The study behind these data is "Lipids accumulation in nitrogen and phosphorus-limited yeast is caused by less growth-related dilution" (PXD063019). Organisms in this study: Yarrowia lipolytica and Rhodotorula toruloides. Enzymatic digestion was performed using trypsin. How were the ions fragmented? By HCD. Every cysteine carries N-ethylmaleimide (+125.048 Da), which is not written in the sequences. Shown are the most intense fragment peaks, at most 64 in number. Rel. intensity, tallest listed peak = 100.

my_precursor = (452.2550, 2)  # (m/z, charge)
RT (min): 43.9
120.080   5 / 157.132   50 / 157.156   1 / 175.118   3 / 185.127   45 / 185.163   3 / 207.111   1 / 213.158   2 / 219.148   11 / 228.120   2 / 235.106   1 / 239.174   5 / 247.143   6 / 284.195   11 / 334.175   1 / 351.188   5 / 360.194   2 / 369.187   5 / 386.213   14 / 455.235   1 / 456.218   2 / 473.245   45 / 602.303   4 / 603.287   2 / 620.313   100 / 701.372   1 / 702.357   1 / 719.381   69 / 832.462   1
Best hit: ALVFSPNR (confidence 99%)
Calculated monoisotopic mass: 902.4974 Da | Precursor error: -2.2 ppm | Bonds covered: 6 of 7 | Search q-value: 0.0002 | Measured neutral mass: 902.495 Da | Cleavage: one end was not made by the enzyme | Order not fixed by the main ion series: P6-N7
Fragment matches: 120.08 imm. F, 157.13 a(2), 175.12 y(1), 185.13 b(2), 185.16 internal-LV-CO, 207.11 internal-FS-CO, 213.16 internal-LV, 219.15 internal-VF-CO, 228.12 y(4)-H2O(2+), 235.11 internal-FS, 247.14 internal-VF, 284.20 b(3), 334.18 internal-VFS, 351.19 y(6)-H2O(2+), 360.19 y(6)(2+), 369.19 y(3)-NH3, 386.21 y(3), 455.24 y(4)-H2O, 456.22 y(4)-NH3, 473.25 y(4), 602.30 y(5)-H2O, 603.29 y(5)-NH3, 620.31 y(5), 701.37 y(6)-H2O, 702.36 y(6)-NH3, 719.38 y(6), 832.46 y(7)